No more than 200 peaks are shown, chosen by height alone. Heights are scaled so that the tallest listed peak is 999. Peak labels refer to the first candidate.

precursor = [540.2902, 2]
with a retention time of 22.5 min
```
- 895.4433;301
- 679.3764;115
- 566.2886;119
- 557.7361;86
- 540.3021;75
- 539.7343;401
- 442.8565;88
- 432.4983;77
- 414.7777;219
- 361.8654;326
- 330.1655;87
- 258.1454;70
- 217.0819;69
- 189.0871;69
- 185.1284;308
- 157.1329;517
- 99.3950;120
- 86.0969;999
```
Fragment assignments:
566.2886 y4
679.3764 y5 +L
895.4433 y7 +SE
185.1284 b2 +LA
258.1454 y2-NH3
157.1329 a2
189.0871 int SE-CO
217.0819 int SE
330.1655 int SEL
86.0969 imm(L/I)
Rank 1: LASELYQQK [0.90]
Modified residues: none | Chemical formula: C48H78N12O16 | Monoisotopic mass: 1078.5659 Da | Mass error: -0.0 ppm | Intensity explained: 66% | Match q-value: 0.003 | Measured neutral mass: 1078.566 Da | Residues whose order the peaks leave open: L1-A2, S3-E4, Y6-K9

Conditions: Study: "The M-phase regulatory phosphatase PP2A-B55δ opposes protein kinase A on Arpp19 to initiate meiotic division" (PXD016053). organism=Xenopus laevis. Enzyme: trypsin. Note that the instrument was Q Exactive Plus.